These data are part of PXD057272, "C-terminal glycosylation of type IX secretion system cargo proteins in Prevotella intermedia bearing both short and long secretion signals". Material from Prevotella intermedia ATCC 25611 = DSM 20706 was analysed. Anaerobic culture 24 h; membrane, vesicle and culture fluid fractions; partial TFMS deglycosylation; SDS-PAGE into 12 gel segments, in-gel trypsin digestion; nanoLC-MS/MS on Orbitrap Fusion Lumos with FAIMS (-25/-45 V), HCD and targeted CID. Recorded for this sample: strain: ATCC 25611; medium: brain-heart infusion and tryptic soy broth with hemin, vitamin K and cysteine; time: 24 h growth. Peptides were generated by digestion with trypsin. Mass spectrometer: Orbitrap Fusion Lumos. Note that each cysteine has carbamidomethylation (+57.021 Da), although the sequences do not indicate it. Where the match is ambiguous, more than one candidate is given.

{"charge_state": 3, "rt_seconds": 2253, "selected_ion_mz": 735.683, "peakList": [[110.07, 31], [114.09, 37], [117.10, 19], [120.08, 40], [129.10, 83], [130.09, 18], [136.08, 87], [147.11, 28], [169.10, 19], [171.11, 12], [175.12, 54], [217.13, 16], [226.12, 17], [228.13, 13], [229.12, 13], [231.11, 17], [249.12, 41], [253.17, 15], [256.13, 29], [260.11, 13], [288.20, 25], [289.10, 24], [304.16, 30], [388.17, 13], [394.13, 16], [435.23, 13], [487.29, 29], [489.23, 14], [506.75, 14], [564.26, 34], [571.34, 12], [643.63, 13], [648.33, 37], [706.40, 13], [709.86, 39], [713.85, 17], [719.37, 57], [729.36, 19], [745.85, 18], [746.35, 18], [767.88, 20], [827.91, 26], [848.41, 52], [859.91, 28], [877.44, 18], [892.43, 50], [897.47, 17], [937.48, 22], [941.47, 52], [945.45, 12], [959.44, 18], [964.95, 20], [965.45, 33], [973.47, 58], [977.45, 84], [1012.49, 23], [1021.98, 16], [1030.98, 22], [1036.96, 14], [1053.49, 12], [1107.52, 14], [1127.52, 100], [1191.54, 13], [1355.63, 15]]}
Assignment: VCGAVLDVM(ox)ELGEPDESGRR
Probability: 90%
PTMs: oxidation on M9 | Elemental formula: C89H149N27O34S2 | Theoretical neutral mass: 2204.0202 Da | Matched intensity: 21% | Backbone bonds with an ion: 7 of 19 | Measured neutral mass: 2204.027 Da | Order not shown by the fragments: G3-A4, L6-D7, V8-G12, E13-R19
Identified fragments: 973.47 -> y18++; 175.12 -> y1; 941.47 -> y18-CH4SO++; 965.45 -> y18-NH3++ iso1; 859.91 -> y15++; 827.91 -> y15-CH4SO++; 964.95 -> y18-NH3++; 746.35 -> y13++ iso1; 745.85 -> y13++; 713.85 -> y13-CH4SO++; 260.11 -> b2; 388.17 -> b4; 945.45 -> y8; 1053.49 -> y19++